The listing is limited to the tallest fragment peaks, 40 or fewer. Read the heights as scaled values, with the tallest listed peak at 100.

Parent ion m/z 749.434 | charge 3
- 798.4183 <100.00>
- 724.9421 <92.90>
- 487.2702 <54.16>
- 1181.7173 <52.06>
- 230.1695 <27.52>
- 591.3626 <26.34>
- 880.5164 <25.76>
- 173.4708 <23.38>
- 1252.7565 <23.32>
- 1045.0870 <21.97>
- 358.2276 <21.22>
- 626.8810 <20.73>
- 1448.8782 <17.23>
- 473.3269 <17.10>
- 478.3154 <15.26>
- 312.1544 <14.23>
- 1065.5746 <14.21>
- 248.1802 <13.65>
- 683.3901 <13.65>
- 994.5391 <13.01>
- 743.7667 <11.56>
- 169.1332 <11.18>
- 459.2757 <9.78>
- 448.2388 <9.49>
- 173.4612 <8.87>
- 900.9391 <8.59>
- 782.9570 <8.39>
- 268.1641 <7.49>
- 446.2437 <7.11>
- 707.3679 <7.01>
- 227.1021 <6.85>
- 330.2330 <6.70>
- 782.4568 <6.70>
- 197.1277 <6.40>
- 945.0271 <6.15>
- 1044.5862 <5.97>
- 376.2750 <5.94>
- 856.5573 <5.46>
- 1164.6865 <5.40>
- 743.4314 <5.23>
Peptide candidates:
#1 [TMT6plex]-QEPVDPVAPEVQVRPK[TMT6plex] 0.99
Modifications: a TMT 6/10/11-plex tag on the N-terminus and a TMT 6/10/11-plex tag on K16 | Intensity explained: 85% | Cleavages seen: 10 of 15 | Taxon: Chaetomium thermophilum
Ions assigned:
y1	376.2750
y2	473.3269
y5	856.5573
y6²⁺	478.3154
y8	1181.7173
y8²⁺	591.3626
y9	1252.7565
y9²⁺	626.8810
y11	1448.8782
y11²⁺	724.9421
y12²⁺	782.4568
y14²⁺	880.5164
b1	358.2276
b2	487.2702
b4	683.3901
b5	798.4183
b7	994.5391
b8	1065.5746
y8-NH3	1164.6865
a1	330.2330
a2	459.2757
precursor-H2O³⁺	743.4314
int(PV-CO)	169.1332
int(PV)	197.1277
int(EP)	227.1021
int(PVA)	268.1641
int(PVD)	312.1544
whole tag	230.1695
precursor-H2O³⁺ M+1	743.7667
y12²⁺ M+1	782.9570

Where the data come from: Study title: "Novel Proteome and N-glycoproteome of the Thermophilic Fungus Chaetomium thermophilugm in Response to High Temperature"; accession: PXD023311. The origin of the sample is Thermochaetoides thermophila. Experimental condition: strain: CGMCC 3.17990; material: mycelium; medium: CCM medium; time: 3 days growth; temperature: 30, 50 and 55 °C mixed in one TMT set; fraction: 13. enzyme=trypsin. Run on Q Exactive Plus, fragmented with HCD.